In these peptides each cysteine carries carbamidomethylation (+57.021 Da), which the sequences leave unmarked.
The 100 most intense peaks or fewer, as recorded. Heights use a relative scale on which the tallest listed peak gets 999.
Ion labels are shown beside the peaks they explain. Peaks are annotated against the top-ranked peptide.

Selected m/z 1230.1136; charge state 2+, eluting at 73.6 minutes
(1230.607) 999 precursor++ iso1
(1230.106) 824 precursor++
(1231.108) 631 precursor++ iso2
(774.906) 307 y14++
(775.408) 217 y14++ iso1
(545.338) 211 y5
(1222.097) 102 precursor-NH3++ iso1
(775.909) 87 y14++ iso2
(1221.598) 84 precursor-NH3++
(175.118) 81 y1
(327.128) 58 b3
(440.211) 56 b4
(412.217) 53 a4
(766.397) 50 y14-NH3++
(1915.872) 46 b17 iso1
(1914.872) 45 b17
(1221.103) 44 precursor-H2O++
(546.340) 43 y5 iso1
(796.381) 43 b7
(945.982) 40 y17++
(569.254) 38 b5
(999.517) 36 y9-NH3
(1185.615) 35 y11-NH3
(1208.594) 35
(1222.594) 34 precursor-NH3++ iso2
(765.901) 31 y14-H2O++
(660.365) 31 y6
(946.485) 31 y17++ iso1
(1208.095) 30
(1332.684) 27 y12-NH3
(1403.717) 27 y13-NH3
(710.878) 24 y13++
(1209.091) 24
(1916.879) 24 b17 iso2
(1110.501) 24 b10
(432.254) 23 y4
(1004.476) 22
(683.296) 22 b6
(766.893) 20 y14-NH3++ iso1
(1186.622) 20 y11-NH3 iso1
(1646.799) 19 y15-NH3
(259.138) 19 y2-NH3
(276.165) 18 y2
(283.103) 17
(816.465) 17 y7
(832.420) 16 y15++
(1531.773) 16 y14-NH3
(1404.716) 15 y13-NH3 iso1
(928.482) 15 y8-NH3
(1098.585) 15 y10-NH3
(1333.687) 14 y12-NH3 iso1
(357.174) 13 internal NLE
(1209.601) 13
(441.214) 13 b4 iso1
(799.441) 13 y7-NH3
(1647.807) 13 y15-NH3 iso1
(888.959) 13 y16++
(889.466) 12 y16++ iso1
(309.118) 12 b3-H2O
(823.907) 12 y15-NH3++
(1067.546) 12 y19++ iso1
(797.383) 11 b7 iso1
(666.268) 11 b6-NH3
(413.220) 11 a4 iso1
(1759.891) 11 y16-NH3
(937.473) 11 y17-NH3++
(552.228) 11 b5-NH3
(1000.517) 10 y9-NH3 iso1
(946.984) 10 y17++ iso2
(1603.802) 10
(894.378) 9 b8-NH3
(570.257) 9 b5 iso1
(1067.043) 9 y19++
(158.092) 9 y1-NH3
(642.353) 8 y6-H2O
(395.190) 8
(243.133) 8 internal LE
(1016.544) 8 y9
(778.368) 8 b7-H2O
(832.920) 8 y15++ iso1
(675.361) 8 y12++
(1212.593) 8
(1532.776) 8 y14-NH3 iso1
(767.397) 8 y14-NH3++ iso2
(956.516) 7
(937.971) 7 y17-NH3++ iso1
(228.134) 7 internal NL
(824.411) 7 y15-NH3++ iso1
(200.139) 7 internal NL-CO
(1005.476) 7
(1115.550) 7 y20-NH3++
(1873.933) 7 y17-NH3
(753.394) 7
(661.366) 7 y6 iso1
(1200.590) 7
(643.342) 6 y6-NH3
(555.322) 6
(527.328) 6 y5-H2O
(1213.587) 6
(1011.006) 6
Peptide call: (-17.03)-QTNLENLDQAFSVAERDLGVTR
Chance of being right: 99%
Modified residues: cyclisation to pyroglutamate on the N-terminus; Chemical formula: C104H167N31O38; Theoretical neutral mass: 2458.2088 Da; Precursor error: +1.6 ppm; Matched intensity: 96%; Taxon: Homo sapiens; Stretches of unproven order: Q1-N3, F11-V13, A14-E15, G19-V20

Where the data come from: The sample under study is from Homo sapiens. Experimental condition: clinical group: histologically normal; time: fetal; material: heart; extract: basic reversed-phase peptide fractionation; method: basic reversed-phase fractionation, LTQ Orbitrap Elite; fraction: 05. The enzyme used for digestion was trypsin. Precursor fragmentation: HCD.